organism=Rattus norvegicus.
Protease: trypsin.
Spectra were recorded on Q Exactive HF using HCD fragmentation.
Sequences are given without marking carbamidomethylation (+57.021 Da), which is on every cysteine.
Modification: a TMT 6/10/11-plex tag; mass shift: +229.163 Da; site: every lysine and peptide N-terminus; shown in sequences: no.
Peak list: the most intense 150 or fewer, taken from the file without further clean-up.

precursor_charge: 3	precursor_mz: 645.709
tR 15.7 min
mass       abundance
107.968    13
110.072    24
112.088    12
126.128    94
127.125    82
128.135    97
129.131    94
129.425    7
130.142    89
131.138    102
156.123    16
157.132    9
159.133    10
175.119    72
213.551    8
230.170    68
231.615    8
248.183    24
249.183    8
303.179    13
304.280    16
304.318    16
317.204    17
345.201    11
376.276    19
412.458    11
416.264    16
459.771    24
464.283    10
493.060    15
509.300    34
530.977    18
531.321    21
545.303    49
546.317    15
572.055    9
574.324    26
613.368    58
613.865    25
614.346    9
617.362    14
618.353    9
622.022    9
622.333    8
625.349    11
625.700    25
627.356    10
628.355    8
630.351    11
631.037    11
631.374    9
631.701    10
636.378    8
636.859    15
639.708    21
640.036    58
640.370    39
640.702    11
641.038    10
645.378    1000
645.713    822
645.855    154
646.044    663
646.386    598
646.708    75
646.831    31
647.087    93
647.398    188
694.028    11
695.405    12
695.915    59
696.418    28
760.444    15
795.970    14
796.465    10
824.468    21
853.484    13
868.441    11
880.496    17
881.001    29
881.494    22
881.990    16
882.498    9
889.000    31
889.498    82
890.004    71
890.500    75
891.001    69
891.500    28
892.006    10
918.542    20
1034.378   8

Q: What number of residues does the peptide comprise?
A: The peptide has 10 residues.

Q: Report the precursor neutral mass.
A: In daltons, 1934.105, from (m/z − 1.00728) × 3.

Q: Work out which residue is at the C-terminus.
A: R (arginine).

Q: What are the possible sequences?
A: DKTDKDEQIR
How sure: almost certain

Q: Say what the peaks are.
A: 645.713: parent^3 | 646.044: parent^3 M+1 | 131.138: reporter ion | 128.135: reporter ion | 129.131: reporter ion | 126.128: reporter ion | 130.142: reporter ion | 127.125: reporter ion | 175.119: y1 | 230.170: whole tag | 695.915: b6^2 | 640.036: parent-NH3^3 | 545.303: y4 | 640.370: parent-NH3^3 M+1 | 509.300: y6^2 | 881.001: b9^2 | 696.418: b6^2 M+1 | 459.771: b4^2 | 824.468: b8^2 | 639.708: parent-H2O^3 | 918.542: b4 | 317.204: a1 | 416.264: y3 | 760.444: b7^2 | 795.970: y9^2 | 112.088: Imm-R-NH3 | 640.702: parent-NH3^3 M+2 | 345.201: b1 | 641.038: parent-NH3^3 M+3 | 796.465: y9^2 M+1

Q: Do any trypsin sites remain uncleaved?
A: No cut occurred after K2 and K5, so the count is 2.

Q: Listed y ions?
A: y1, y3, y4, y6 and y9.

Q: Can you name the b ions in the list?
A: b1, b4, b6, b7, b8 and b9.